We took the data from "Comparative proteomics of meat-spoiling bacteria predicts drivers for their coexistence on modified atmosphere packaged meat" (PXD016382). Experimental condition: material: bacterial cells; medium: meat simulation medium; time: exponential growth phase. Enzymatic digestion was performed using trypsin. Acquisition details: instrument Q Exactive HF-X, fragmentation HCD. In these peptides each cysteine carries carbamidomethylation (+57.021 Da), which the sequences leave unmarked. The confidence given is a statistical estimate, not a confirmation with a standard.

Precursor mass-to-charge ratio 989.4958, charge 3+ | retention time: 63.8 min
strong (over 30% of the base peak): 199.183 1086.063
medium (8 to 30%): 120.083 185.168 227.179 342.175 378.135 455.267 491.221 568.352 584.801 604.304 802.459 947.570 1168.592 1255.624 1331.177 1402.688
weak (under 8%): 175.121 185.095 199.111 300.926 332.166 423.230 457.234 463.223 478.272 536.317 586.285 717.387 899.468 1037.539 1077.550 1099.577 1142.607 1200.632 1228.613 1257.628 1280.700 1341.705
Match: SPFASNQYDTLLNIFSPSNYQEFKR - high
Mods: none
Elemental formula: C135H196N34O42
Error: +13.8 ppm
Intensity explained: 19%
Backbone bonds with an ion: 6 of 24
From protein: 50S rRNA methyltransferase (CKN69_08565, A0A7Z8CY20)
Protein positions: 151-175
Protein's organism: Carnobacterium divergens
Residues the ladder does not order: S1-P2, A4-I14, P17-K24
Matched peaks: 175.12 y1 +R | 1168.59 y9 | 584.80 y9(2+) | 1255.62 y10 +S | 1402.69 y11 +F | 185.10 b2 +SP | 332.17 b3 +F | 120.08 imm. F